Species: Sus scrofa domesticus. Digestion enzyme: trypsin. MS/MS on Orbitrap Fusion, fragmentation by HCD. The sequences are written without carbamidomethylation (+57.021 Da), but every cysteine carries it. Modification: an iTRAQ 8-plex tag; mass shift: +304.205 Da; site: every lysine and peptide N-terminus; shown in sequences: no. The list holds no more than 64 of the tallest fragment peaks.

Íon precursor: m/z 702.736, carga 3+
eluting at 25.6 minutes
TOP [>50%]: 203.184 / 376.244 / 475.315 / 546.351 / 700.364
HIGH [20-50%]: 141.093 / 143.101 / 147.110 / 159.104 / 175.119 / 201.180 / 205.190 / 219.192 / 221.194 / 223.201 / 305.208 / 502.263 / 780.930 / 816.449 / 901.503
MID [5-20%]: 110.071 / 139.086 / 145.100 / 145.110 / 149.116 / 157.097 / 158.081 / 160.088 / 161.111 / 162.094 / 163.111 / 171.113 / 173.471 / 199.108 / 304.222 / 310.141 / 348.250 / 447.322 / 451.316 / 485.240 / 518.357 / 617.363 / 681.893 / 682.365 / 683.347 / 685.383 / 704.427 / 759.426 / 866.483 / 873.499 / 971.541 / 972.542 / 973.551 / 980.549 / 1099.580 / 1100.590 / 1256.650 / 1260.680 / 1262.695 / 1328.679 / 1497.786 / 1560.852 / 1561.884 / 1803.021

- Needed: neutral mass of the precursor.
  First m/z − 1.00728, then × 3: 2105.186 Da.

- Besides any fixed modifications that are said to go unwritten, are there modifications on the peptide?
  No reportable modification.

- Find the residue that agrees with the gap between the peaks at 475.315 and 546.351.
  Measured gap 71.036 versus residue mass 71.037: a match to alanine (A).

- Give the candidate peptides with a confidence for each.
  AVAPTETKPTPTER
Chance of being right: 0.99
Runners-up: none close

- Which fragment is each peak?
  m/z 171.113: int(VA)
m/z 175.119: y1
m/z 199.108: int(PT)
m/z 447.322: a2
m/z 475.315: b2
m/z 485.240: y4-NH3
m/z 502.263: y4
m/z 518.357: a3
m/z 546.351: b3
m/z 617.363: y8^2
m/z 700.364: y6
m/z 780.930: y11^2
m/z 816.449: y12^2
m/z 873.499: b6
m/z 1560.852: y11

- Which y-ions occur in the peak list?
  y1, y4, y6, y8, y11 and y12.

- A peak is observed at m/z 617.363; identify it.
  The signal at m/z 617.363 corresponds to y8^2, namely the last 8 residues (TKPTPTER), charge 2+.